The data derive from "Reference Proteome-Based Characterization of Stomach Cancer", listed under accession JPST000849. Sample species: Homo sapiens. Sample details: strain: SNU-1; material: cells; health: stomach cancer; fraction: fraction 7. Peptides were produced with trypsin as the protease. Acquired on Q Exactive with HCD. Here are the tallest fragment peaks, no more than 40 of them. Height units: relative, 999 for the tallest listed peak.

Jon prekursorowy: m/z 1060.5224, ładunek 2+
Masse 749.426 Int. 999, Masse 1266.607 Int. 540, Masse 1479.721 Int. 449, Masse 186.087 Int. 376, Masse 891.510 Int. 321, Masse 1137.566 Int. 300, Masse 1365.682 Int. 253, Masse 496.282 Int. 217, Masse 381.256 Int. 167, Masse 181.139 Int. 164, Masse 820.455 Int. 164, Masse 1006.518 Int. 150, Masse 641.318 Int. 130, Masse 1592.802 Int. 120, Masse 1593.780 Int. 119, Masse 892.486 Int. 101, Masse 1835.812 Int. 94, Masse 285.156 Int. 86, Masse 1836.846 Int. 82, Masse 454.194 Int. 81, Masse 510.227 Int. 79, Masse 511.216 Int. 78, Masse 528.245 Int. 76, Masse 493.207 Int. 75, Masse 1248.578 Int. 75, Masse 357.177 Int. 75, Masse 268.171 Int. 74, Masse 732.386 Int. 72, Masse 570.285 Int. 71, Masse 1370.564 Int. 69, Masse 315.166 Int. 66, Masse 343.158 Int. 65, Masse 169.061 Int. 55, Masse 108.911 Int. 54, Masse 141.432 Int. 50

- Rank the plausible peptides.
  - GQVGGEINVEMDAAPGVDLSR(+6): confident, 99%

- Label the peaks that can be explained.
  169.061 b2-NH3
181.139 y1
186.087 b2
268.171 y2
285.156 b3
357.177 internal-EIN
381.256 y3
496.282 y4
510.227 b6-H2O
511.216 b6-NH3
528.245 b6
641.318 b7
749.426 y7
820.455 y8
1006.518 y10
1137.566 y11
1266.607 y12
1365.682 y13
1479.721 y14
1592.802 y15

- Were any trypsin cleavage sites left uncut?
  No.

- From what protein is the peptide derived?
  Keratin, type I cytoskeletal 17 (KRT17, Q04695), residues 231 to 251.